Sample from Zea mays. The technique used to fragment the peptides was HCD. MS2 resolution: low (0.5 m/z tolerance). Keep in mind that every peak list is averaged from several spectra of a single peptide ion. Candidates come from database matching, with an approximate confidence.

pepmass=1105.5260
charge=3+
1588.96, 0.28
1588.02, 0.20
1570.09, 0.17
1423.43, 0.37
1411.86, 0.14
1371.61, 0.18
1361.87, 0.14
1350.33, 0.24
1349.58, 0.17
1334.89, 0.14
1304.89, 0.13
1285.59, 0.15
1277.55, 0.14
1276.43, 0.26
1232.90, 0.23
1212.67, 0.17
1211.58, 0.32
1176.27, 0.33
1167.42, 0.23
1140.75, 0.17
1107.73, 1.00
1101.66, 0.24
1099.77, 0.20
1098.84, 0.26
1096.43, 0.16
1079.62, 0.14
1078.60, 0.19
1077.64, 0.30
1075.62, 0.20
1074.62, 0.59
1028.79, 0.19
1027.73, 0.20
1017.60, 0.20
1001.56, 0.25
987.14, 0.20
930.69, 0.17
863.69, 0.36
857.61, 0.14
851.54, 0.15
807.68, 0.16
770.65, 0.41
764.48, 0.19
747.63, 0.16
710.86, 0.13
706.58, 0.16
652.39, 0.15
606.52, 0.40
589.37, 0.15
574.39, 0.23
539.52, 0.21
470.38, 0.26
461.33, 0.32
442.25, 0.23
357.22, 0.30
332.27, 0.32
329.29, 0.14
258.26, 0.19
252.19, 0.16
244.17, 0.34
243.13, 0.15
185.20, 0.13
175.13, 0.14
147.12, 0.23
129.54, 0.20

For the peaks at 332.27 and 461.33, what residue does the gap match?
It works out to 129.06, which fits glutamate (E) (residue mass 129.04).

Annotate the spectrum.
147.12,y1 +K
332.27,y3 +GQ
461.33,y4 +E
574.39,y5 +I
770.65,y7 +PV
930.69,y8 +C[Carbamidomethyl]
1017.60,y9 +S
1074.62,y10 +G
1211.58,y11 +H
606.52,y11++
1411.86,y13 +SL
807.68,y15++ +SD
1001.56,y19++
1107.73,y21++ +PD
1176.27,y22++ +H
1232.90,y23++ +L
1276.43,y24++ +S
1349.58,y25++ +F
1423.43,y26++ +F
244.17,b3 +GDA
357.22,b4 +L
470.38,b5 +L
764.48,b7 +FF
1101.66,b10 +SLH
1371.61,b26++
258.26,y2-NH3
1140.75,b22-H2O++
329.29,a4
589.37,a6
706.58,y13++ or y20+++
851.54,b8 or b16++
987.14,b19-H2O++ or y27+++
1075.62,y10 iso1
1212.67,y11 iso1

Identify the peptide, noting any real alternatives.
- GDALLFFSLHPDATTDSDSLHGSC[Carbamidomethyl]PVIEGQK (0.99)

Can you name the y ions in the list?
y1, y3, y4, y5, y7, y8, y9, y10, y11, y13, y15, y19, y21, y22, y23, y24, y25 and y26.